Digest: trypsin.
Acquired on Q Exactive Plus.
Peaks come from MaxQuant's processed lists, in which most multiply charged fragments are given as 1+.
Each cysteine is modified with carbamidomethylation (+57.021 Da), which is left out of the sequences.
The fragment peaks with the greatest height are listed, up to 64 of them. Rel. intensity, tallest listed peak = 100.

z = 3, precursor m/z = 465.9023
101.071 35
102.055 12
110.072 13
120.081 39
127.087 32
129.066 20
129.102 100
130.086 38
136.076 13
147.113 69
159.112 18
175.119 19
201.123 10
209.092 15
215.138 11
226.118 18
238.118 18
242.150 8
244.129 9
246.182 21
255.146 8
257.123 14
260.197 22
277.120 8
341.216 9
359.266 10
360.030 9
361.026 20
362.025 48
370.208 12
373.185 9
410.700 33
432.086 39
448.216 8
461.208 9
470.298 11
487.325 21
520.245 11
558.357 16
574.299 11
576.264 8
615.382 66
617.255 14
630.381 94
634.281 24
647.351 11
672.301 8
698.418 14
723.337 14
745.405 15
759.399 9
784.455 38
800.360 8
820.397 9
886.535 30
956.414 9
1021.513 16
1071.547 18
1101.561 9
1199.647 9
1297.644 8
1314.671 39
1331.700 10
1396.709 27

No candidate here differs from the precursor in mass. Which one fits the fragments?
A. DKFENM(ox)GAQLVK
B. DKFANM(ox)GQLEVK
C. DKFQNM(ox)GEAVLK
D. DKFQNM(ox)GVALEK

It is A, DKFENM(ox)GAQLVK. Counting the matched b and y ions gives 9 for A, 3 for B, 4 for C and 2 for D.

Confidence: very high
Marked peaks:
147.113 → y1
246.182 → y2
359.266 → y3
487.325 → y4
558.357 → y5
615.382 → y6
244.129 → b2
520.245 → b4
634.281 → b5
129.102 → y1-H2O
130.086 → y1-NH3
470.298 → y4-NH3
698.418 → y7-CH4SO
226.118 → b2-H2O
373.185 → b3-H2O
617.255 → b5-NH3
257.123 → int GAQ
341.216 → int QLV
370.208 → int GAQL
101.071 → imm(Q)
102.055 → imm(E)
120.081 → imm(F)